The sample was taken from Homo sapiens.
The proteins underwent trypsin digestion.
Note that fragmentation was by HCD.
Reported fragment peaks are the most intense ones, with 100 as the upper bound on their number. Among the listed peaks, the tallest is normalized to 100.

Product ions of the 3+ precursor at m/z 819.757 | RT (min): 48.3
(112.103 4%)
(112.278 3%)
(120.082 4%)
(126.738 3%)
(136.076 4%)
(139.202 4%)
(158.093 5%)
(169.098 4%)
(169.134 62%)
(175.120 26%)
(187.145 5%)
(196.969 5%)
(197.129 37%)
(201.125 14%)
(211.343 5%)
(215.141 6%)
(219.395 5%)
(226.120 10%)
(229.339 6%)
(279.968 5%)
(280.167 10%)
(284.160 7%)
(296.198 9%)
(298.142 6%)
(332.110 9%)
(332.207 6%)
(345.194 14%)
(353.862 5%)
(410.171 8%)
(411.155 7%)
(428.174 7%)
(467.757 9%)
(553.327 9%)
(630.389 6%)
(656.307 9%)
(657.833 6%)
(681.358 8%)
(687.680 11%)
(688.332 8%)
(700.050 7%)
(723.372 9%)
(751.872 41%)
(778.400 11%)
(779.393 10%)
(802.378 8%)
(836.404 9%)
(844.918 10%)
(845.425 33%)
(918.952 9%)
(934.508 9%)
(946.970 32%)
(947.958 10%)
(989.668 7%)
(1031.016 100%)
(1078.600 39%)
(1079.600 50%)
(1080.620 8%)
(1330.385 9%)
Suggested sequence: LSPVPAGFWGPVEADRPPANSHR, probability 0.90
Mods: none
Elemental formula: C111H165N33O31
Source protein: Zinc finger protein 843 (ZNF843, Q8N446)
Residues: 118-140
Organism: Homo sapiens
Measured neutral mass: 2456.249 Da
Stretches of unproven order: L1-S2, P3-V4, P5-A6, G7-F8, P11-D15, P18-H22
Fragment annotation: 120.082 Imm-F, 158.093 y1-NH3, 175.120 y1, 201.125 b2, 226.120 PAG internal, 280.167 b3-H2O, 467.757 y8++, 681.358 y6, 723.372 y13++, 751.872 y14++, 778.400 y7, 836.404 y15-NH3++, 844.918 y15++, 934.508 y8, 946.970 y17++, 1031.016 y19++